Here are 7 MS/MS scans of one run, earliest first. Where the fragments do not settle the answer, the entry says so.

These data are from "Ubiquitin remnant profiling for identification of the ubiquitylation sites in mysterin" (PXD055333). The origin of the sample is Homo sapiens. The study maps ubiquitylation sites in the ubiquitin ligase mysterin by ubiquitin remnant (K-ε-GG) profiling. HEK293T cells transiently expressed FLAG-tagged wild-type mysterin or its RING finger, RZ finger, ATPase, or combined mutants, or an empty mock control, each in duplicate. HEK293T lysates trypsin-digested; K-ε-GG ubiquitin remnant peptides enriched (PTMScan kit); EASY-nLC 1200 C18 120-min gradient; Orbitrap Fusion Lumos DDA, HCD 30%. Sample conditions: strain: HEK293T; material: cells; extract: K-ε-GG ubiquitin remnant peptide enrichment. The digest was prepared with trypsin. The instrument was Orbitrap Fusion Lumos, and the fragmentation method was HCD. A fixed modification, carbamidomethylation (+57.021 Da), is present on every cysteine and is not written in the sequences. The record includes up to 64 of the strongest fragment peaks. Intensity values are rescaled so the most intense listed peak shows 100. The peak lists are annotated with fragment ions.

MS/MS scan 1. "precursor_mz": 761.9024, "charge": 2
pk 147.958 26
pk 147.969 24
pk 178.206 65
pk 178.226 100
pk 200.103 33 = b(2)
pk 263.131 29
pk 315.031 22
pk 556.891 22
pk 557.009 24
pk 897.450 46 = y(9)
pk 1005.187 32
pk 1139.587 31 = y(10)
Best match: AQLAK[GG]AEDGHAVAK, 60%

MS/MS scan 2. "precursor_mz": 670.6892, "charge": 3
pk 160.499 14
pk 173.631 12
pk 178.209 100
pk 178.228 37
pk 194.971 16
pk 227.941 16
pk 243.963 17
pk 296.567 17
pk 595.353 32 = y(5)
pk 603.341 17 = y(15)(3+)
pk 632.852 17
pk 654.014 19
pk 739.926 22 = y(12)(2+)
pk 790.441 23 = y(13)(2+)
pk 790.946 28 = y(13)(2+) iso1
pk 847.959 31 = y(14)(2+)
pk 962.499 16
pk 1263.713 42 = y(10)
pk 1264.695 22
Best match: SDLDTSKPLSEK[GG]PITHK, 90%
Formula: C86H144N24O31

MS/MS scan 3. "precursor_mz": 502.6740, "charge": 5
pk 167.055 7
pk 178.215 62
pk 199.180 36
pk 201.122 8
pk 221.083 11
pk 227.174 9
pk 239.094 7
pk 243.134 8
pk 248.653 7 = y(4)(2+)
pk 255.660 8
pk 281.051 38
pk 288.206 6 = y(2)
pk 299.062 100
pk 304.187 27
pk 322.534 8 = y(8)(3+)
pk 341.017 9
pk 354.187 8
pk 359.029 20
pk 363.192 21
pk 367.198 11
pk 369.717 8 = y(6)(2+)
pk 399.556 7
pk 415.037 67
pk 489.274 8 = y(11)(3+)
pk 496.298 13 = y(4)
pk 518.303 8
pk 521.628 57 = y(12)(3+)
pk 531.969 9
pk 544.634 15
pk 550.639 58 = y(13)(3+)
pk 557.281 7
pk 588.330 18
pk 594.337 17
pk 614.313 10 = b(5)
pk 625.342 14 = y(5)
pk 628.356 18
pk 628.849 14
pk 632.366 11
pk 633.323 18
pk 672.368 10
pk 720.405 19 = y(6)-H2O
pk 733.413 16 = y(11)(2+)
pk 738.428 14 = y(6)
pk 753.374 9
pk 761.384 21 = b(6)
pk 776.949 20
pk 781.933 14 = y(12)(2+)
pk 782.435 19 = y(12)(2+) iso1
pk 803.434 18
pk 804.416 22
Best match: IKEENFVSPK[GG]EEVKLEAHIR, 85% / IKEENFVSPKEEVK[GG]LEAHIR, 15%
The peaks do not settle the modification site.
Formula: C111H181N31O35

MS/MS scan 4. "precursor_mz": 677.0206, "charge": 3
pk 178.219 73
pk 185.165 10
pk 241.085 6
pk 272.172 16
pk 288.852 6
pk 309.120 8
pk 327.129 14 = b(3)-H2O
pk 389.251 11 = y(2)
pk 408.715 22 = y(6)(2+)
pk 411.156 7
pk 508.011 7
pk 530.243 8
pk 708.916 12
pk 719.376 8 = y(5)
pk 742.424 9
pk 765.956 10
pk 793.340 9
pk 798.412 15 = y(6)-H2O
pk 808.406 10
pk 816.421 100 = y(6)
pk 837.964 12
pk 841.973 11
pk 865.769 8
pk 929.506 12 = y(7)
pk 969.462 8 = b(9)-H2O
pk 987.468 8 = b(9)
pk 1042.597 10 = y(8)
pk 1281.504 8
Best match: ESQISAEIELLPTNDK[GG]K, 90%
Formula: C86H145N23O33

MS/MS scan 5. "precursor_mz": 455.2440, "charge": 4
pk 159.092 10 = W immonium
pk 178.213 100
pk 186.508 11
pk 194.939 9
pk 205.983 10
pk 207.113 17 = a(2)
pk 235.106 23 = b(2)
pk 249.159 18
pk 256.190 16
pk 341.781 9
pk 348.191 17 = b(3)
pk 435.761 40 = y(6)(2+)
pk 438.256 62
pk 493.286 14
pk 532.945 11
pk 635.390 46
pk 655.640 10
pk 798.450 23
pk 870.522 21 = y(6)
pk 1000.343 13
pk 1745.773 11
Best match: SFLALDWDPDLKK[GG]R, 30% / SFLALDWDPDLK[GG]KR, 25%
The peaks do not settle the modification site.

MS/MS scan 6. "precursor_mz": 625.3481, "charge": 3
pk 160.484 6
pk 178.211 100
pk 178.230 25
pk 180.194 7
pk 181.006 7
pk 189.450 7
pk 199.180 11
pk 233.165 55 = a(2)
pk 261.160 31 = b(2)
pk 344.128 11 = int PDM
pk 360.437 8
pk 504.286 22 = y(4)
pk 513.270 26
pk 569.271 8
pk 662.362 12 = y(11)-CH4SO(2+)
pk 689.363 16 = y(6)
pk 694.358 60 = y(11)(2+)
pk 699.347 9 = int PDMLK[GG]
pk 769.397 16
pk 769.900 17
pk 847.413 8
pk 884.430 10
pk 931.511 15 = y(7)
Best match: FLILPDMLK[GG]NAPM[Oxidation]LK, 90%
Formula: C86H144N20O22S2

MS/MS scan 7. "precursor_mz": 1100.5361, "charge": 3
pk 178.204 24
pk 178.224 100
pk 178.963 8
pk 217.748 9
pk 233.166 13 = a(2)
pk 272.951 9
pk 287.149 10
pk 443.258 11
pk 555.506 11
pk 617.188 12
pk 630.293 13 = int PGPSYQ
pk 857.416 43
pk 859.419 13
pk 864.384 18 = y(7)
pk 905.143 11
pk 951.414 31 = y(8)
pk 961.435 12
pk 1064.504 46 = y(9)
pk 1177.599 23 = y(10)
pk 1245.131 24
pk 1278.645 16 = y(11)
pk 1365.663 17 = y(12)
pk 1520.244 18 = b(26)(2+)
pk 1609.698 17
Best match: LFPGPSYQNIK[GG]SIMEDSTILSDWTNSNK, 90%
Formula: C145H223N37O49S